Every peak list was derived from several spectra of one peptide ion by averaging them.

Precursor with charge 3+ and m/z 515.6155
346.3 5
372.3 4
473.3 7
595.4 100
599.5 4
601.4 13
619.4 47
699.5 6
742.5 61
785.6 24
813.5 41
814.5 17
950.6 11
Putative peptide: RPIVEFALEDVEK (probable, 90%)
Modified residues: none; Matched intensity: 94%; Cleavages seen: 4 of 12; Order not fixed by the main ion series: R1-E5, E9-K13
Ion assignments: 619.4 y5, 950.6 y8, 595.4 b5, 742.5 b6, 813.5 b7, 473.3 y4-NH3, 601.4 y5-H2O, 785.6 a7 or y7-H2O, 814.5 b7 iso1

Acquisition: Species: Zea mays. The spectra were recorded with HCD fragmentation. Fragment masses are of low resolution, good to about 0.5 m/z.